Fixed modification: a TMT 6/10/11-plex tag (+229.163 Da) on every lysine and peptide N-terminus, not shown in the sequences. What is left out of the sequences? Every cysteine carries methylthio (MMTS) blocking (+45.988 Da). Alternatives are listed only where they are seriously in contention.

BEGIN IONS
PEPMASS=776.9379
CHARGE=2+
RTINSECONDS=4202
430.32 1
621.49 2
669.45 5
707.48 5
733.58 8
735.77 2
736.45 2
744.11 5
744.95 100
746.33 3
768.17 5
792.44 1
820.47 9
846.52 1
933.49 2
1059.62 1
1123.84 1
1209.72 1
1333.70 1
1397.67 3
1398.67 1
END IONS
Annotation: y4 733.58 | b2 430.32 | b4 707.48 | b5 820.47 | parent-H2O 2+ 768.17
Best match: TVCQIPLM[+15.9949]K - 90%
Modifications: oxidation on M8
Monoisotopic mass: 1551.8593 Da
Mass error: +1.3 ppm
Explained intensity: 17%
Backbone bonds with an ion: 3 of 8
Protein match: E3 ubiquitin-protein ligase TRIM4 (TRIM4, Q9C037)
Observed mass: 1551.861 Da
Order not fixed by the main ion series: T1-V2, C3-Q4, P6-K9

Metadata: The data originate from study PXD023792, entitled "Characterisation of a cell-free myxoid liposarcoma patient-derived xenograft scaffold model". In terms of species, the sample is from Homo sapiens. The study builds a cell-free 3D model of myxoid liposarcoma by decellularising patient-derived xenograft tumours grown in nude mice. Mass spectrometry characterised the protein composition of the scaffolds (four replicates), which were then repopulated with sarcoma cells with or without FUS::DDIT3 expression and studied by RNA sequencing. Conditions of this sample: material: decellularised tumour scaffold; clinical group: myxoid liposarcoma. Enzymatic digestion was performed using trypsin. Fragmentation: CID; instrument: Orbitrap Fusion. Low-resolution MS/MS; allow 0.5 m/z on fragment masses.